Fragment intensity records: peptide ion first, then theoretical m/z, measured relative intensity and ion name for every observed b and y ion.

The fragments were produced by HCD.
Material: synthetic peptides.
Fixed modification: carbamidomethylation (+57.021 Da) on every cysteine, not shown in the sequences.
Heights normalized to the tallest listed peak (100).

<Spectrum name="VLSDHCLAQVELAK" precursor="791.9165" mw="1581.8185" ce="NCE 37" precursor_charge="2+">
<mass_to_charge>147.113 213.160 218.150 331.234 448.718 460.277 512.748 552.278 559.345 562.282 584.811 685.840 687.404 712.308 742.382 758.441 825.392 871.525 896.429 1024.488 1031.555 1123.556 1168.614 1252.599 1365.683 1370.673</mass_to_charge>
<I>99 31 98 47 9 30 29 33 19 7 21 9 9 45 5 20 42 21 76 100 37 33 9 41 7 8</I>
<ion>"y1" "b2" "y2" "y3" "b8++" "y4" "b9++" "b5" "y5" "b10++" "y10++" "y12++" "y6" "b6" "y13++" "y7" "b7" "y8" "b8" "b9" "y9" "b10" "y10" "b11" "b12" "y12"</ion>
</Spectrum>

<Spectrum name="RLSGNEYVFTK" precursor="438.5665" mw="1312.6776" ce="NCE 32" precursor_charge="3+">
<mass_to_charge>147.113 248.160 270.192 357.224 395.229 414.246 494.297 528.289 657.331 820.395</mass_to_charge>
<I>75 68 26 27 81 53 59 82 100 17</I>
<ion>"y1" "y2" "b2" "b3" "y3" "b4" "y4" "b5" "b6" "b7"</ion>
</Spectrum>

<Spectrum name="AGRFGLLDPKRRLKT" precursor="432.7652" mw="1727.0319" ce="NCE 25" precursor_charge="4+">
<mass_to_charge>300.203 301.674 376.240 413.935 415.730 449.801 489.257 507.314 533.998 553.006 563.856 602.341 620.398 830.452</mass_to_charge>
<I>48 7 17 3 7 100 14 45 3 62 66 24 7 10</I>
<ion>"y7+++" "b6++" "y9+++" "y10+++" "b8++" "y7++" "b5" "y8++" "y13+++" "y14+++" "y9++" "b6" "y10++" "b8"</ion>
</Spectrum>

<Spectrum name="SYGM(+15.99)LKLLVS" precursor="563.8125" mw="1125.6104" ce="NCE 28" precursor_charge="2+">
<mass_to_charge>106.050 205.118 251.103 308.124 318.202 405.215 410.254 438.765 455.159 461.757 511.291 520.296 568.244 696.339 809.423 819.501 876.522 922.507 1021.575</mass_to_charge>
<I>26 66 31 13 2 10 1 3 13 25 13 4 10 9 38 5 46 100 14</I>
<ion>"y1" "y2" "b2" "b3" "y3" "b7++" "y7++" "y8++" "b4" "b8++" "b9++" "y9++" "b5" "b6" "b7" "y7" "y8" "b8" "b9"</ion>
</Spectrum>

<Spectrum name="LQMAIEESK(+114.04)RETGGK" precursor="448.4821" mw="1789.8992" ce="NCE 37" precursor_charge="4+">
<mass_to_charge>147.113 204.134 242.150 261.156 324.177 362.203 373.190 444.228 445.246 488.762 491.246 553.283 617.805 647.347 674.347 686.354 709.865 889.485 976.517 1105.560 1234.602</mass_to_charge>
<I>45 44 100 49 5 24 39 25 6 42 9 29 64 17 23 7 16 6 22 13 16</I>
<ion>"y1" "y2" "b2" "y3" "y6++" "y4" "b3" "b4" "y7++" "y8++" "y5" "y9++" "y10++" "y6" "y11++" "b6" "y12++" "y7" "y8" "y9" "y10"</ion>
</Spectrum>

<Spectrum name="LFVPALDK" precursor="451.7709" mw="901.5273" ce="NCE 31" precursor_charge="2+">
<mass_to_charge>147.113 261.160 262.140 272.160 321.695 360.228 375.224 446.261 528.318 543.314 642.382 789.451</mass_to_charge>
<I>6 69 12 8 2 2 15 9 2 100 54 16</I>
<ion>"y1" "b2" "y2" "y5++" "y6++" "b3" "y3" "y4" "b5" "y5" "y6" "y7"</ion>
</Spectrum>

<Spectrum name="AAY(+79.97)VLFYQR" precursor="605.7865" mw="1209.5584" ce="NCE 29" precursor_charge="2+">
<mass_to_charge>143.081 175.119 303.178 386.111 466.241 485.180 570.268 598.264 613.309 726.393 745.332 825.462 908.395 1068.491 1139.529</mass_to_charge>
<I>17 10 15 89 46 48 16 15 100 94 4 53 2 56 3</I>
<ion>"b2" "y1" "y2" "b3" "y3" "b4" "y8++" "b5" "y4" "y5" "b6" "y6" "b7" "y7" "y8"</ion>
</Spectrum>

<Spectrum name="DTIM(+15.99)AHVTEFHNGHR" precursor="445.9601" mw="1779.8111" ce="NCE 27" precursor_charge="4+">
<mass_to_charge>175.119 217.082 310.654 369.199 384.188 411.867 435.546 477.201 483.242 484.558 499.234 522.253 548.768 555.935 617.297 620.301 652.816 685.297 726.333 896.412 997.460</mass_to_charge>
<I>36 36 14 30 49 20 15 8 54 78 42 100 39 23 35 17 36 8 18 8 12</I>
<ion>"y1" "b2" "y5++" "y3" "y6++" "y10+++" "y11+++" "b4" "y4" "y12+++" "y8++" "y13+++" "y9++" "y14+++" "y10++" "y5" "y11++" "b6" "y12++" "y7" "y8"</ion>
</Spectrum>

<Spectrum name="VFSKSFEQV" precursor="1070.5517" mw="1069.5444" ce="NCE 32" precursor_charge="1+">
<mass_to_charge>246.145 247.144 334.176 375.187 462.271 549.303 696.372 737.383 824.415 825.414 953.473 971.483</mass_to_charge>
<I>12 50 39 6 36 100 39 40 50 65 39 29</I>
<ion>"y2" "b2" "b3" "y3" "b4" "b5" "b6" "y6" "y7" "b7" "b8" "y8"</ion>
</Spectrum>

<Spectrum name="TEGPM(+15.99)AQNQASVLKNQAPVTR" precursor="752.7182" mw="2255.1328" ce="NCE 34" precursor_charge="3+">
<mass_to_charge>175.119 231.098 236.648 276.167 288.119 375.235 385.172 393.217 457.264 472.288 513.806 532.207 543.325 563.341 603.244 606.857 642.375 671.383 706.404 731.303 763.426 785.426 827.455 862.974 913.521 936.491 985.018 1013.529 1026.605 1125.674 1212.706 1283.743 1411.802 1525.844 1653.903</mass_to_charge>
<I>16 26 1 6 8 2 1 1 18 63 10 3 44 3 2 8 12 36 9 2 27 100 16 43 57 12 4 5 38 12 25 17 3 6 2</I>
<ion>"y1" "b2" "y4++" "y2" "b3" "y3" "b4" "y7++" "y8++" "y4" "y9++" "b5" "y5" "y10++" "b6" "y11++" "y12++" "y6" "y13++" "b7" "y14++" "y7" "y15++" "y16++" "y8" "y17++" "y18++" "y19++" "y9" "y10" "y11" "y12" "y13" "y14" "y15"</ion>
</Spectrum>

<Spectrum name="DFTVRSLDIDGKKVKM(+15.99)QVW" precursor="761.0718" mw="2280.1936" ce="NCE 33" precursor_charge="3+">
<mass_to_charge>205.097 263.103 304.166 364.150 432.224 467.763 531.810 560.321 579.260 617.834 619.320 674.376 706.352 707.354 738.396 787.930 788.432 806.423 819.436 851.978 925.496 934.463 989.525 1039.059 1047.547 1162.574 1219.595 1347.690</mass_to_charge>
<I>60 25 30 11 2 5 6 23 5 4 7 11 7 11 27 30 22 6 15 12 2 100 9 7 17 49 10 4</I>
<ion>"y1" "b2" "y2" "b3" "y3" "y7++" "y8++" "y9++" "y4" "y10++" "b5" "y11++" "b6" "y5" "b13++" "b14++" "y13++" "y6" "b7" "b15++" "b16++" "b8" "b17++" "b18++" "b9" "b10" "b11" "b12"</ion>
</Spectrum>

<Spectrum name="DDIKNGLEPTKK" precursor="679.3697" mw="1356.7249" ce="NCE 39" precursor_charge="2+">
<mass_to_charge>147.113 231.061 275.208 376.255 473.308 507.801 586.283 602.351 772.456 886.499 1014.594</mass_to_charge>
<I>43 26 33 11 100 10 8 12 30 64 17</I>
<ion>"y1" "b2" "y2" "y3" "y4" "y9++" "b5" "y5" "y7" "y8" "y9"</ion>
</Spectrum>

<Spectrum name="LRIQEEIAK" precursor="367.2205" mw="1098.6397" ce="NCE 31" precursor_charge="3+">
<mass_to_charge>147.113 166.121 218.150 256.171 270.192 320.692 331.234 383.277 460.277 493.785 511.335 589.319 640.378 717.378 769.420</mass_to_charge>
<I>69 3 100 4 94 3 38 29 22 10 39 17 25 4 17</I>
<ion>"y1" "y3++" "y2" "b4++" "b2" "b5++" "y3" "b3" "y4" "y8++" "b4" "y5" "b5" "y6" "b6"</ion>
</Spectrum>